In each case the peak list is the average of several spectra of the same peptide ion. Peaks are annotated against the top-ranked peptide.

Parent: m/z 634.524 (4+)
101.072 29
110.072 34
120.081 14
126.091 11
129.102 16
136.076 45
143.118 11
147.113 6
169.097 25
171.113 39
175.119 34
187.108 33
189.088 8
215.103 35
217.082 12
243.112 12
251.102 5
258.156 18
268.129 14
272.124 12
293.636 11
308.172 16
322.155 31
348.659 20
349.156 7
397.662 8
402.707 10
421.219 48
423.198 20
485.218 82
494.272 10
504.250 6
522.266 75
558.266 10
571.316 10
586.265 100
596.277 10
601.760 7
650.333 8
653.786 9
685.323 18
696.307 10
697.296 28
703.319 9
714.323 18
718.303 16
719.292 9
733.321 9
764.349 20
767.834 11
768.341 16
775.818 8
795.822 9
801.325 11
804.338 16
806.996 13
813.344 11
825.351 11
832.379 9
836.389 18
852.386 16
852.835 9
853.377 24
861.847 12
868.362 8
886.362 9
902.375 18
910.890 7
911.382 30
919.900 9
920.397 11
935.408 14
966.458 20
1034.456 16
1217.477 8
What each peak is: 175.119 (y1 +R), 322.155 (y2 +M[Oxidation]), 485.218 (y3 +Y), 243.112 (y3^2+), 586.265 (y4 +T), 293.636 (y4^2+), 714.323 (y5 +Q), 886.362 (y7 +GD), 1217.477 (y10 +SED), 215.103 (b2 +VD), 272.124 (b3 +G), 522.266 (b5 +LH), 685.323 (b6 +Y), 832.379 (b7 +F), 1034.456 (b9 +SD), 703.319 (b12^2+ +NK[Acetyl]S), 767.834 (b13^2+ +E), 825.351 (b14^2+ +D), 911.382 (b16^2+ +GD), 258.156 (y2-CH4SO), 421.219 (y3-CH4SO), 650.333 (y5-CH4SO), 696.307 (y5-H2O), 697.296 (y5-NH3), 348.659 (y5-H2O^2+), 349.156 (y5-NH3^2+), 868.362 (y7-H2O), 504.250 (b5-H2O), 902.375 (b16-H2O^2+), 187.108 (a2), 494.272 (a5), 171.113 (internal-GL), 189.088 (internal-SE-CO), 217.082 (internal-SE), 308.172 (internal-GLH), 423.198 (internal-DGLH), 101.072 (Imm-Q), 110.072 (Imm-H), 120.081 (Imm-F), 126.091 (Imm-K(ac)-NH3), 136.076 (Imm-Y), 143.118 (Imm-K(ac)), 768.341 (b13^2+ iso1)
Interpretation: VDGLHYFSDNK[Acetyl]SEDGDQTYM[Oxidation]R
Probability: 0.98
Intensity explained: 72%; Backbone bonds with an ion: 15 of 20; Stretches of unproven order: V1-D2, L4-H5, S8-D9, N10-K11, G15-D16

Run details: The sample comes from Escherichia coli. Fragmented by HCD.